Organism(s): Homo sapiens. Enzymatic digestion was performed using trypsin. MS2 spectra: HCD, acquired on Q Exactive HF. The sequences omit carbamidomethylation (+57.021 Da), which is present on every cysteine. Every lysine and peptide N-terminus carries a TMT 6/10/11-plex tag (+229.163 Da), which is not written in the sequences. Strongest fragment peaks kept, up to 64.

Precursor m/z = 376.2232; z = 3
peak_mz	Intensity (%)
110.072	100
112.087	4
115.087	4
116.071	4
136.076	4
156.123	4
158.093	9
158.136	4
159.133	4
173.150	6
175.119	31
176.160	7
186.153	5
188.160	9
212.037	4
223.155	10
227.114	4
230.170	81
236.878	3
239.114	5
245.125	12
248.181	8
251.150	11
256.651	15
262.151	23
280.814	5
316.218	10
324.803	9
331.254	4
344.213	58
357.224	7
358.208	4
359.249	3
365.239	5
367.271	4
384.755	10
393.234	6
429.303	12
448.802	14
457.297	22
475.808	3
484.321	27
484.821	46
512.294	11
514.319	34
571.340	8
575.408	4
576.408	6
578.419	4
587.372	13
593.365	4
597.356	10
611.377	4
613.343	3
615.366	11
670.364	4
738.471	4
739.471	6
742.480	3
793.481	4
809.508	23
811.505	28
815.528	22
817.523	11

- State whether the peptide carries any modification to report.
  Modifications to report: none.

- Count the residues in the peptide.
  Length: 8 residues.

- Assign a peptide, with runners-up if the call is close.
  NLGTHLSR 99%

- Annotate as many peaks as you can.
  175.12 (y1), 262.15 (y2), 512.29 (y4), 256.65 (y4^2), 613.34 (y5), 670.36 (y6), 344.21 (b1), 457.30 (b2), 514.32 (b3), 615.37 (b4), 158.09 (y1-17), 245.13 (y2-17), 357.22 (y3-18), 358.21 (y3-17), 597.36 (b4-18), 316.22 (a1), 429.30 (a2), 587.37 (a4), 223.16 (internal-HL-28), 239.11 (internal-TH), 251.15 (internal-HL), 110.07 (imm. H), 112.09 (imm. R-17), 230.17 (intact tag)

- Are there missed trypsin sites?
  No.

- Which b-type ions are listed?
  b1, b2, b3 and b4.

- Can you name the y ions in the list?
  y1, y2, y4, y5 and y6.